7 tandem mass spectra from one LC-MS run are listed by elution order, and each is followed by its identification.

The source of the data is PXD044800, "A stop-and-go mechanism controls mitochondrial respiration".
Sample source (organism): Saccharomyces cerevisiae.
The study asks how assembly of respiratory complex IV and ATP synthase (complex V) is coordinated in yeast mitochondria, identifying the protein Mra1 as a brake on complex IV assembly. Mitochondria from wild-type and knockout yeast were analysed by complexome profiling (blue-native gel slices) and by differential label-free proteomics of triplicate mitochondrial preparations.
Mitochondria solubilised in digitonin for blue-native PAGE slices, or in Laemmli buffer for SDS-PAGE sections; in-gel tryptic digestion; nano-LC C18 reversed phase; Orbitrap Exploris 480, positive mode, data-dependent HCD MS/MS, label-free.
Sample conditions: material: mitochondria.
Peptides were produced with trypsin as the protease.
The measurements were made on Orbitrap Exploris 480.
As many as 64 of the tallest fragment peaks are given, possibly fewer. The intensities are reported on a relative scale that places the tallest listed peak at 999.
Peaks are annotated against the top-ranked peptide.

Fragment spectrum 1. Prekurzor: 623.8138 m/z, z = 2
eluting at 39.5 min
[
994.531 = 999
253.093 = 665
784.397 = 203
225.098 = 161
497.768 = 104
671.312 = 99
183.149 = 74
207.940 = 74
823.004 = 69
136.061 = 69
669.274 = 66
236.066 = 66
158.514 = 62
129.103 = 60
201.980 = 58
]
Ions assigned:
a2 225.098
b2 253.093
y8^2+ 497.768
y5 671.312
y6 784.397
y8 994.531
Leading candidate: DHPIIEEHTR
Estimated confidence: 90%

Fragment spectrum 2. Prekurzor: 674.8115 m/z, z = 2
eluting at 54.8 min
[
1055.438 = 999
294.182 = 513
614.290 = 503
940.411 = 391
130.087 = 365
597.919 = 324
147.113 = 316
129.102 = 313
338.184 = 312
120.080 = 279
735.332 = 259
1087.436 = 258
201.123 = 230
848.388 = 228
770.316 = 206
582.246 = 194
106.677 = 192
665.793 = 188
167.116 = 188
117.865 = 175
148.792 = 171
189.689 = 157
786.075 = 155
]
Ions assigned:
imm. F 120.080
y1-H2O 129.102
y1-NH3 130.087
y1 147.113
a2 201.123
y2 294.182
b5 614.290
y6 735.332
b8 940.411
b9 1055.438
Leading candidate: DINRDPNDDFK
Estimated confidence: 90%

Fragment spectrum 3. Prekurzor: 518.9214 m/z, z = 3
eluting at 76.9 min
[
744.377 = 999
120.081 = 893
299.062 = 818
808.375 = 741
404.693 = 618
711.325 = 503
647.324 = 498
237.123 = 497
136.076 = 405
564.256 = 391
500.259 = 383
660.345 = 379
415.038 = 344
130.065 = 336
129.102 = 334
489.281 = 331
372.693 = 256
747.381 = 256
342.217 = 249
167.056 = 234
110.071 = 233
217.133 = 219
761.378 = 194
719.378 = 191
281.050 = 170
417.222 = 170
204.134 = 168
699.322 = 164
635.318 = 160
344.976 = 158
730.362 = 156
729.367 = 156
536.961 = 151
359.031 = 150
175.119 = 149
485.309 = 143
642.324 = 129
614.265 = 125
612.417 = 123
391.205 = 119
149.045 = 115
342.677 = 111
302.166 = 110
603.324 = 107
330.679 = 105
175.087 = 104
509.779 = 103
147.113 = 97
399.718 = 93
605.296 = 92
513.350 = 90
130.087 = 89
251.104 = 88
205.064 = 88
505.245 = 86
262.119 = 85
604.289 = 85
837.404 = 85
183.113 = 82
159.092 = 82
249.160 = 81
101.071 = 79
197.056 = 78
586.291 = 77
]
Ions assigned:
imm. Q 101.071
imm. F 120.081
y1 175.119
b6^2+ 302.166
b7^2+ 330.679
b4 342.217
y6-CH4SO^2+ 372.693
y6^2+ 404.693
y3 417.222
b5 489.281
y4-CH4SO 500.259
y4 564.256
b6-NH3 586.291
b6 603.324
y5-CH4SO 647.324
b7 660.345
y5 711.325
b8-H2O 729.367
b8-NH3 730.362
y6-CH4SO 744.377
b8 747.381
y6 808.375
Leading candidate: KGGVFNGSPFM(ox)NQR
Estimated confidence: 99%

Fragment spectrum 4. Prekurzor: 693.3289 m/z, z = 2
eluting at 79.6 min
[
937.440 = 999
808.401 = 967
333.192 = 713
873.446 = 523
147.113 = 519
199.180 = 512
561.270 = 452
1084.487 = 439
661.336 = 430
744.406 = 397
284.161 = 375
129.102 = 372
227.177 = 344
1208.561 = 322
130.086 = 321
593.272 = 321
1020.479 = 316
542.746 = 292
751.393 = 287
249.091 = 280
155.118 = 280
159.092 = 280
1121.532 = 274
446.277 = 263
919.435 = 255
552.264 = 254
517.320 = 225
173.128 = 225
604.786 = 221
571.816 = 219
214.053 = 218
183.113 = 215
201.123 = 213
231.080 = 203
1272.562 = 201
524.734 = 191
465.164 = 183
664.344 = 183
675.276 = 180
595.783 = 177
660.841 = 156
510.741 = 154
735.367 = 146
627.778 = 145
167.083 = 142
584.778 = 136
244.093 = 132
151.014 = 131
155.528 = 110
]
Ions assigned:
y1-H2O 129.102
y1-NH3 130.086
y1 147.113
imm. W 159.092
a2 173.128
b2-H2O 183.113
b2 201.123
int TM(ox)-H2O 231.080
int TM(ox) 249.091
b3-H2O 284.161
y2 333.192
y3 446.277
int STM(ox)E 465.164
y4 517.320
y9^2+ 542.746
y10-CH4SO^2+ 561.270
y10^2+ 593.272
y11-H2O^2+ 627.778
y5 664.344
y7-CH4SO 744.406
y6 751.393
y7 808.401
y8-CH4SO 873.446
y8-H2O 919.435
y8 937.440
y9-CH4SO 1020.479
y9 1084.487
y10-CH4SO 1121.532
y11-CH4SO 1208.561
y11 1272.562
Leading candidate: ISTM(ox)EGSM(ox)ALWK
Estimated confidence: 99%

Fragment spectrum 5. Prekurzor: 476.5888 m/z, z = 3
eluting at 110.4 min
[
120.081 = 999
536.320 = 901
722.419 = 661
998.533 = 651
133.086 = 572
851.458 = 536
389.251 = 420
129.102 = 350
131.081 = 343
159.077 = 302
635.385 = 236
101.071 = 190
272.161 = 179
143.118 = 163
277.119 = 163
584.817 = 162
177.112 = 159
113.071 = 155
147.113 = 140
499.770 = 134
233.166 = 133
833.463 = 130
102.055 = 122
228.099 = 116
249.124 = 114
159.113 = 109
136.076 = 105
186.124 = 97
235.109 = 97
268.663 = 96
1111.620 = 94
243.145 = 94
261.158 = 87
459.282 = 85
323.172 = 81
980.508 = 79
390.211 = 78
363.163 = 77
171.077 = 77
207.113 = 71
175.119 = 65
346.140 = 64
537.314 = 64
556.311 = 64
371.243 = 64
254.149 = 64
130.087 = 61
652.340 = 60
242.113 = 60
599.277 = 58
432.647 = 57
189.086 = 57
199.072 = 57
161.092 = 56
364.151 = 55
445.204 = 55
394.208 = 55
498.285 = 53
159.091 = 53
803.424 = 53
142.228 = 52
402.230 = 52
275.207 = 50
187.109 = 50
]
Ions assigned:
imm. E 102.055
imm. F 120.081
y1-H2O 129.102
y1-NH3 130.087
a2 131.081
y1 147.113
b2 159.077
int SV-CO 159.113
int ST-CO 161.092
int ST-H2O 171.077
int GK 186.124
int SV 187.109
int ST 189.086
int LF-CO 233.166
b3-H2O 242.113
int GGK 243.145
int FE-CO 249.124
int TGL-H2O 254.149
int LF 261.158
y5^2+ 268.663
int TGL 272.161
y2 275.207
int FE 277.119
int FES-H2O 346.140
int FES 364.151
y4-H2O 371.243
y4 389.251
int FGGK 390.211
y9^2+ 499.770
y5 536.320
y10^2+ 556.311
y11^2+ 584.817
y6 635.385
y7 722.419
y8-H2O 833.463
y8 851.458
y9-H2O 980.508
y9 998.533
y10 1111.620
Leading candidate: ASTGLFESVFGGKK
Estimated confidence: 99%

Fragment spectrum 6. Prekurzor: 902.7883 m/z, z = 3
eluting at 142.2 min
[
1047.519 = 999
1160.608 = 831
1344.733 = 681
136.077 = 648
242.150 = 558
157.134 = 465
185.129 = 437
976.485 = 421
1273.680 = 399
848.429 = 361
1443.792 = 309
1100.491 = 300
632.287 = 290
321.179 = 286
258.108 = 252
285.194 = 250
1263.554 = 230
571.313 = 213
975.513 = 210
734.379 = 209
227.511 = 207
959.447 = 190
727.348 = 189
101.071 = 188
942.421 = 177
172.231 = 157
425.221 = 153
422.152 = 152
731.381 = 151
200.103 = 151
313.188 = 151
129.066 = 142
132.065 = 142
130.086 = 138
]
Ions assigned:
imm. Q 101.071
int AG 129.066
y1-NH3 130.086
imm. Y 136.077
a2 157.134
b2 185.129
int AQ 200.103
b3 242.150
int GAE 258.108
a4 285.194
b4 313.188
y3 321.179
y5 571.313
y6 734.379
y7 848.429
y8-NH3 959.447
y17^2+ 975.513
y8 976.485
y9 1047.519
b10 1100.491
y10 1160.608
b11 1263.554
y11 1273.680
y12 1344.733
y13 1443.792
Leading candidate: LAGAEEWTQNYVALLAQNYHLSSK
Estimated confidence: 99%

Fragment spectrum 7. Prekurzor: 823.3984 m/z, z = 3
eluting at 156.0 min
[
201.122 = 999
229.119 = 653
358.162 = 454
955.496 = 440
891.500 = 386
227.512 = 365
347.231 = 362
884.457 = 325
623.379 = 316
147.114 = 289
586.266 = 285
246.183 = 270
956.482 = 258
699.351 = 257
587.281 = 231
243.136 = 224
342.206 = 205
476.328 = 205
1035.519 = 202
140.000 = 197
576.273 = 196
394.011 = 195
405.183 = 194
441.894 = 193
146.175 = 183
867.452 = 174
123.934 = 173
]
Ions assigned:
y1 147.114
a2 201.122
b2 229.119
int EL 243.136
y2 246.183
b3 342.206
y3 347.231
int LDE 358.162
y5 623.379
b6 699.351
y7 884.457
y8-CH4SO 891.500
y8 955.496
Leading candidate: DLLDELLENDDDLANM(ox)YLTVK
Estimated confidence: 99%